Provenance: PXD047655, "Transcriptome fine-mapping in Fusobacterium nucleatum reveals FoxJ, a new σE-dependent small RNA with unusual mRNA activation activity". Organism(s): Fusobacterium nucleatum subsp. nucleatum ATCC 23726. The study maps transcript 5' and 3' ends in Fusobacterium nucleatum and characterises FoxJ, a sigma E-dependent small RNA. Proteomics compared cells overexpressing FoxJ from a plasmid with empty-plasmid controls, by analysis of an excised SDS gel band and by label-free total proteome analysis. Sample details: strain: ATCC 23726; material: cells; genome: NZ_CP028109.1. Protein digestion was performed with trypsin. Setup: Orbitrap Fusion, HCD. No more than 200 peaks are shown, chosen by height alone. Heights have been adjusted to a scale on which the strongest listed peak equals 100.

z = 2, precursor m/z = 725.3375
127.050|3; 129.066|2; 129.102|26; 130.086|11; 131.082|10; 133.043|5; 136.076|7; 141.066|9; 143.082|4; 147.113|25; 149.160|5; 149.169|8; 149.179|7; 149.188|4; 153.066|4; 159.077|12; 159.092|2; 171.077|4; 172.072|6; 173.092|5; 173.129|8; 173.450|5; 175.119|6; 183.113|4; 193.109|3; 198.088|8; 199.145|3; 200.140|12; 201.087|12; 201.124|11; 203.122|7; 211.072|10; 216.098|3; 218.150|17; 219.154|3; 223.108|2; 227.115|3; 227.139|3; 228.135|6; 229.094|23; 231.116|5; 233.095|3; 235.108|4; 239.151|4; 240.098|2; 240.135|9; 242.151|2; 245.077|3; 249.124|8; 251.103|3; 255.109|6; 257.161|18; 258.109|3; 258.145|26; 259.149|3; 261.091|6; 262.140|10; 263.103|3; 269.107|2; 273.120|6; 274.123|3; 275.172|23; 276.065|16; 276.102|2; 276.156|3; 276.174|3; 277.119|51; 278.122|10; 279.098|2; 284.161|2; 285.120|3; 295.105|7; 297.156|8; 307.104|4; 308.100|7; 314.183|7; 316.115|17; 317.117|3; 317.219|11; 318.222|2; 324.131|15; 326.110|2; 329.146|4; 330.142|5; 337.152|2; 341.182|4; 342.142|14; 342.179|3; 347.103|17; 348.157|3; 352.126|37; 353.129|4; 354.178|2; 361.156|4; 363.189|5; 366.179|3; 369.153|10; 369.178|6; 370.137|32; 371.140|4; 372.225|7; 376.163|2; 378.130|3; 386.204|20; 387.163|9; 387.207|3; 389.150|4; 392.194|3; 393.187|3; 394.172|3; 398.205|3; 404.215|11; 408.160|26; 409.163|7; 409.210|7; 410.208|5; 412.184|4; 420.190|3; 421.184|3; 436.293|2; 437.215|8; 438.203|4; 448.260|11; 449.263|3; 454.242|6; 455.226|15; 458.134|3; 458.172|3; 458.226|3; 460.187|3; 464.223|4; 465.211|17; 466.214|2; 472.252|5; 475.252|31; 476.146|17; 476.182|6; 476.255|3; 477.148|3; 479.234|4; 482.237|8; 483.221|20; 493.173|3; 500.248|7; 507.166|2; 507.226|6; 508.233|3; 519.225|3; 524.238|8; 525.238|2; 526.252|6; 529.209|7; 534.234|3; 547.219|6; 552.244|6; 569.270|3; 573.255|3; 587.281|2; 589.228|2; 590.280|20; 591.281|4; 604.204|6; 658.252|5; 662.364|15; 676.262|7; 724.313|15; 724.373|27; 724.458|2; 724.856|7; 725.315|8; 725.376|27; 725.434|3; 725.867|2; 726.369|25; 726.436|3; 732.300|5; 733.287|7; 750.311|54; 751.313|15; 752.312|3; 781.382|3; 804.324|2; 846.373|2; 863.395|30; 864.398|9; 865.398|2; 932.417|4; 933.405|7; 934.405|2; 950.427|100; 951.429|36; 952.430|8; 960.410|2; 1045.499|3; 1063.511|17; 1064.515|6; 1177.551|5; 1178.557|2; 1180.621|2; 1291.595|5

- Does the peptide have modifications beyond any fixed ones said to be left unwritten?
  Yes. To report: carbamidomethylation on C9.

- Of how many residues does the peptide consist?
  Number of residues: 14.

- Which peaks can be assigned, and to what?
  950.43 y8, 750.31 y6, 951.43 y8 M+1, 370.14 b5-NH3, 475.25 y4, 863.40 y7, 129.10 y1-H2O, 258.15 y2-NH3, 147.11 y1, 275.17 y2, 229.09 GGN internal, 590.28 y5, 483.22 b6-NH3, 386.20 y3-H2O, 257.16 y2-H2O, 347.10 C(+57.02)DA internal, 1063.51 y9, 476.15 C(+57.02)DAE internal, 316.12 DAE internal, 276.07 C(+57.02)D internal, 751.31 y6 M+1, 159.08 b2, 201.09 AE internal, 200.14 NI-CO internal, 404.22 y3, 130.09 y1-NH3, 201.12 IS internal, 369.15 b5-H2O, 131.08 a2, 864.40 y7 M+1, 141.07 b2-H2O, 387.16 b5, 198.09 b3-H2O, 952.43 y8 M+2, 482.24 b6-H2O, 173.13 IS-CO internal, 733.29 y6-NH3, 933.41 y8-NH3, 500.25 b6, 1064.52 y9 M+1, 273.12 b4, 172.07 GN internal, 255.11 b4-H2O, 476.18 SIC(+57.02)D internal, 228.14 NI internal, 133.04 imm C(cam), 472.25 a6, 1291.60 y12, 732.30 y6-H2O, 1177.55 y10, 173.09 AE-CO internal, 330.14 TGGN internal, 932.42 y8-H2O, 371.14 b5-NH3 M+1, 389.15 IC(+57.02)D internal, 183.11 IS-H2O internal, 361.16 SIC(+57.02) internal, 329.15 AEQ internal, 591.28 y5 M+1, 342.18 GGNI internal, 569.27 b7-H2O, 476.26 y4 M+1, 387.21 y3-H2O M+1, 258.11 EQ internal, 752.31 y6 M+2, 573.26 y5-NH3, 317.12 DAE internal M+1, 460.19 IC(+57.02)DA internal, 1045.50 y9-H2O, 274.12 IC(+57.02) internal, 458.23 y4-NH3, 216.10 b3, 477.15 C(+57.02)DAE internal M+1, 259.15 y2-NH3 M+1, 587.28 b7, 934.41 y8-NH3 M+1, 240.10 EQ-H2O internal, 846.37 y7-NH3, 865.40 y7 M+2, 1178.56 y10 M+1

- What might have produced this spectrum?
  GTGGNISIC(+57.02)DAEQK (prob. 99%)

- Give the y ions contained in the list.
  y1, y2, y3, y4, y5, y6, y7, y8, y9, y10 and y12.

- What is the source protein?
  Putative L-ribulose-5-phosphate 4-epimerase (fucA, D5RDA7), residues 25 to 38.

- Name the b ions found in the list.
  b2, b3, b4, b5, b6 and b7.

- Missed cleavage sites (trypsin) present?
  Zero.